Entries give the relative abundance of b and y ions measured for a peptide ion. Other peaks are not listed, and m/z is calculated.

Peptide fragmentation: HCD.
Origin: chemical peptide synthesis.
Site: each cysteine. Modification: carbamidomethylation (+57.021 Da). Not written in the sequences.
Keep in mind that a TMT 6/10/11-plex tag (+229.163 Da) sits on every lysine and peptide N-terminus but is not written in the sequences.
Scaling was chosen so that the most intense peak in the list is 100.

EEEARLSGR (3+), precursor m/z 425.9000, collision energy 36
  (175.119, 41) y1
  (232.140, 5) y2
  (319.172, 28) y3
  (330.201, 100) y6^2
  (359.213, 15) b1
  (394.722, 8) y7^2
  (422.722, 14) b5^2
  (432.257, 30) y4
  (459.244, 13) y8^2
  (488.255, 30) b2
  (522.780, 5) b7^2
  (551.291, 14) b8^2
  (617.298, 37) b3
  (688.335, 6) b4
  (844.436, 8) b5

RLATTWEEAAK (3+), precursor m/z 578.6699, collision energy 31
  (193.639, 2) b1^2
  (224.160, 6) y2^2
  (250.181, 2) b2^2
  (259.679, 3) y3^2
  (285.700, 3) b3^2
  (336.224, 4) b4^2
  (376.276, 48) y1
  (386.271, 3) b1
  (386.748, 14) b5^2
  (388.721, 2) y5^2
  (447.313, 74) y2
  (479.787, 30) b6^2
  (481.761, 2) y6^2
  (518.350, 77) y3
  (544.309, 98) b7^2
  (608.830, 100) b8^2
  (644.348, 54) b9^2
  (647.393, 71) y4
  (671.440, 3) b4
  (679.867, 18) b10^2
  (772.488, 12) b5
  (776.435, 35) y5
  (958.567, 9) b6
  (962.514, 7) y6
  (1063.562, 3) y7
  (1087.610, 13) b7
  (1164.610, 1) y8
  (1216.652, 6) b8
  (1287.689, 1) b9
  (1358.727, 2) b10

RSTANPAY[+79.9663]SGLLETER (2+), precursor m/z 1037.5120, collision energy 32
  (175.119, 100) y1
  (304.162, 14) y2
  (386.271, 63) b1
  (405.209, 77) y3
  (473.303, 12) b2
  (534.252, 25) y4
  (574.351, 16) b3
  (645.388, 38) b4
  (647.336, 22) y5
  (657.806, 8) b10^2
  (714.348, 10) b11^2
  (759.431, 94) b5
  (760.420, 23) y6
  (770.890, 9) b12^2
  (817.441, 15) y7
  (835.411, 12) b13^2
  (904.473, 24) y8
  (927.521, 11) b7
  (950.456, 17) b15^2
  (1147.503, 8) y9
  (1170.551, 15) b8
  (1257.583, 5) b9
  (1314.604, 5) b10
  (1315.593, 64) y11
  (1427.688, 10) b11
  (1429.636, 15) y12
  (1500.673, 11) y13
  (1540.772, 9) b12
  (1601.721, 7) y14
  (1669.815, 18) b13
  (1688.753, 20) y15
  (1899.905, 15) b15

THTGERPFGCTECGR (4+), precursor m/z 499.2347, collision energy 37
  (175.119, 23) y1
  (196.589, 4) y3^2
  (232.140, 26) y2
  (234.642, 36) b2^2
  (285.166, 14) b3^2
  (331.218, 38) b1
  (378.198, 3) b5^2
  (392.171, 100) y3
  (404.882, 10) b9^3
  (456.248, 14) b6^2
  (458.226, 2) b10^3
  (468.277, 43) b2
  (521.214, 65) y4
  (542.221, 4) y9^2
  (578.309, 6) b8^2
  (606.820, 37) b9^2
  (620.271, 8) y10^2
  (622.261, 59) y5
  (684.793, 8) y11^2
  (686.835, 15) b10^2
  (713.304, 86) y12^2
  (737.359, 6) b11^2
  (763.827, 55) y13^2
  (782.292, 9) y6
  (839.313, 11) y7
  (986.382, 5) y8
  (1083.435, 21) y9

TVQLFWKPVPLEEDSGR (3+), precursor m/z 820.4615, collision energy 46
  (175.119, 33) y1
  (232.140, 9) y2
  (319.172, 100) y3
  (331.218, 54) b1
  (430.286, 43) b2
  (434.199, 16) y4
  (558.345, 91) b3
  (563.242, 14) y5
  (671.429, 46) b4
  (681.421, 13) b7^2
  (692.285, 5) y6
  (779.482, 2) b9^2
  (805.369, 3) y7
  (818.497, 28) b5
  (902.421, 25) y8
  (1001.490, 3) y9
  (1004.577, 6) b6
  (1098.543, 26) y10
  (1455.800, 1) y11

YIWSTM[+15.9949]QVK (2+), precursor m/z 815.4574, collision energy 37
  (376.276, 56) y1
  (393.234, 100) b1
  (475.344, 23) y2
  (506.318, 73) b2
  (603.403, 17) y3
  (692.397, 30) b3
  (750.438, 2) y4
  (779.429, 18) b4
  (880.477, 13) b5
  (938.518, 3) y6
  (1027.512, 2) b6
  (1124.597, 3) y7
  (1155.571, 3) b7

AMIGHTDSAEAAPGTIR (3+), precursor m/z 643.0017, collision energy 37
  (175.119, 28) y1
  (272.166, 2) y5^2
  (288.203, 5) y2
  (301.207, 44) b1
  (370.210, 15) b5^2
  (389.251, 1) y3
  (420.734, 11) b6^2
  (432.248, 75) b2
  (446.272, 5) y4
  (478.247, 17) b7^2
  (521.763, 7) b8^2
  (543.325, 25) y5
  (545.332, 37) b3
  (557.282, 1) b9^2
  (602.353, 100) b4
  (614.362, 9) y6
  (621.803, 2) b10^2

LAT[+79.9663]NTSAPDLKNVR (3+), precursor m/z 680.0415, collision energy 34
  (175.119, 37) y1
  (274.187, 4) y2
  (343.254, 28) b1
  (388.230, 3) y3
  (414.291, 18) b2
  (429.790, 100) y5^2
  (535.830, 32) y7^2
  (571.348, 12) y8^2
  (614.864, 11) y9^2
  (665.388, 11) y10^2
  (722.409, 29) y11^2
  (858.572, 4) y5
  (1070.652, 14) y7
  (1141.689, 3) y8